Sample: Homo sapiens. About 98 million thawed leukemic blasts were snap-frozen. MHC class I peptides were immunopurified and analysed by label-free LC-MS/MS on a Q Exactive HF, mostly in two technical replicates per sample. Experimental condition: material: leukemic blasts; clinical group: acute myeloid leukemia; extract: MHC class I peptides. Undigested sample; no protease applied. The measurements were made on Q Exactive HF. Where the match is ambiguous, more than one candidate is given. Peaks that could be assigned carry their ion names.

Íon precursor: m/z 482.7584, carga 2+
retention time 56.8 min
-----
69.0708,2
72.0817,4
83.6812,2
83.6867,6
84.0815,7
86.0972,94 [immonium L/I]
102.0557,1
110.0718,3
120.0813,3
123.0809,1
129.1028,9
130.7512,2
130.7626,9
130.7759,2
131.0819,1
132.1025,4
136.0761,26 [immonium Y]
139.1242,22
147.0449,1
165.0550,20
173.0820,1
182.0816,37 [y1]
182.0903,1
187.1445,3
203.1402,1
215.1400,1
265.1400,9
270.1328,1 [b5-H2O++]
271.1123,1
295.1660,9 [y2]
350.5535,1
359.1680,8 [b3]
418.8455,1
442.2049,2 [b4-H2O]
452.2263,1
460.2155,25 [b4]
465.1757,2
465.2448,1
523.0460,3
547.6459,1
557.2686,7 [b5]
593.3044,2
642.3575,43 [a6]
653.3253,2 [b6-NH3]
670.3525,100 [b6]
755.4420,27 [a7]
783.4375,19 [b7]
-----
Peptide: RSDTPLIY
Assignment confidence: very high
Other possibilities: none found
Elemental formula: C43H69N11O14
Monoisotopic mass: 963.5025 Da
Precursor error: -0.3 ppm
Matched intensity: 76%
Bonds covered: 5 of 7
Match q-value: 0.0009
Neutral mass: 963.502 Da
Order not shown by the fragments: R1-D3